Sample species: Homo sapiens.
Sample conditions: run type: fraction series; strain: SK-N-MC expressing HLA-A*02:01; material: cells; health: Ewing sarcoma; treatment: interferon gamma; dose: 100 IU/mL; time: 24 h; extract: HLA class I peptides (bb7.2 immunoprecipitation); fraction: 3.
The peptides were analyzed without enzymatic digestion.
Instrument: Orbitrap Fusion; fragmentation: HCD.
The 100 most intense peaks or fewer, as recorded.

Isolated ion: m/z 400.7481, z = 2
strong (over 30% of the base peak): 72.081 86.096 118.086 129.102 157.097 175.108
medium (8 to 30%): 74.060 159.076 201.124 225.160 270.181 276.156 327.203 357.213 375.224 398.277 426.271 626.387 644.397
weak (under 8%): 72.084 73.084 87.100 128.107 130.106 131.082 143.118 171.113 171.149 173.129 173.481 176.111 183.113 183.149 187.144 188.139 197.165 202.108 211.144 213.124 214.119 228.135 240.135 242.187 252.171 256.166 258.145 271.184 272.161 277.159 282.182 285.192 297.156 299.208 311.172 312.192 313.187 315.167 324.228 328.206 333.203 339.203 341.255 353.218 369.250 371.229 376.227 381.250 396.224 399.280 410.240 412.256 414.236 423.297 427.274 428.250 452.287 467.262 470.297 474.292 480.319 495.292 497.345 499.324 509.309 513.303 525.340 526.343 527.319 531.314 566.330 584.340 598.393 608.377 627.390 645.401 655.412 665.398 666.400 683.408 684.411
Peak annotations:
m/z 118.086: y1
m/z 175.108: y2
m/z 276.156: y3
m/z 375.224: y4
m/z 474.292: y5
m/z 531.314: y6
m/z 644.397: y7
m/z 157.097: b2
m/z 270.181: b3
m/z 327.203: b4
m/z 426.271: b5
m/z 525.340: b6
m/z 626.387: b7
m/z 683.408: b8
m/z 258.145: y3-H2O
m/z 357.213: y4-H2O
m/z 513.303: y6-H2O
m/z 252.171: b3-H2O
m/z 608.377: b7-H2O
m/z 665.398: b8-H2O
m/z 129.102: a2
m/z 242.187: a3
m/z 299.208: a4
m/z 398.277: a5
m/z 497.345: a6
m/z 598.393: a7
m/z 655.412: a8
m/z 131.082: internal-TG-CO
m/z 143.118: internal-LG-CO
m/z 159.076: internal-TG
m/z 171.113: internal-LG
m/z 173.129: internal-VT-CO
m/z 183.113: internal-VT-H2O
m/z 201.124: internal-VT
m/z 256.166: internal-GVV
m/z 369.250: internal-VLGV
m/z 72.081: immonium V
m/z 74.060: immonium T
m/z 86.096: immonium L/I
m/z 73.084: immonium V isotope
m/z 87.100: immonium L/I isotope
m/z 130.106: a2 isotope
m/z 176.111: y2 isotope
m/z 271.184: b3 isotope
m/z 277.159: y3 isotope
m/z 328.206: b4 isotope
m/z 376.227: y4 isotope
m/z 399.280: a5 isotope
m/z 427.274: b5 isotope
m/z 526.343: b6 isotope
m/z 627.390: b7 isotope
m/z 645.401: y7 isotope
m/z 666.400: b8-H2O isotope
m/z 684.411: b8 isotope
Leading candidate: GVLGVVTGV
Certainty: 99%
Elemental formula: C36H65N9O11
Error: +1.6 ppm
Bonds covered: 7 of 8
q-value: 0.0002
Order taken from the database: G1-V2